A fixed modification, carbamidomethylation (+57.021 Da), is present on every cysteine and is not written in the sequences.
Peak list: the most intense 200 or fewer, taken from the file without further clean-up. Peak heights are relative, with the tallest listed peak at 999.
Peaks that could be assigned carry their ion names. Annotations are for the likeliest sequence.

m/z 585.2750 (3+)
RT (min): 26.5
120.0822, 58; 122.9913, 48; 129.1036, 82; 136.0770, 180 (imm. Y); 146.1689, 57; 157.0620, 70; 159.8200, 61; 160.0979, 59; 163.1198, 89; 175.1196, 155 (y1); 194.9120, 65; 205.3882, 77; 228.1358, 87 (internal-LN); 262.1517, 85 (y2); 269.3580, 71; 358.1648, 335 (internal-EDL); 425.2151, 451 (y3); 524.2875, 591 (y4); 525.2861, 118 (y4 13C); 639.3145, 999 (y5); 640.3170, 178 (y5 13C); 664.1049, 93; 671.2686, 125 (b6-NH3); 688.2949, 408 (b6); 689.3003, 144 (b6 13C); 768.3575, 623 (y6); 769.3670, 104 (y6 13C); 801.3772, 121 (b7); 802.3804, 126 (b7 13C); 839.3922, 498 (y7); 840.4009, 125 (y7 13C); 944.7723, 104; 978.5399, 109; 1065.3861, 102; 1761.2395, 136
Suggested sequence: NSKNEDLNAEDVYSR
Confidence: 99%
PTMs: none
Molecular formula: C71H112N22O30
Bonds covered: 9 of 14
Species: Homo sapiens
Observed mass: 1752.803 Da
Order not fixed by the main ion series: N1-D6

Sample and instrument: Organism(s): Homo sapiens. Spectra were acquired by HCD fragmentation.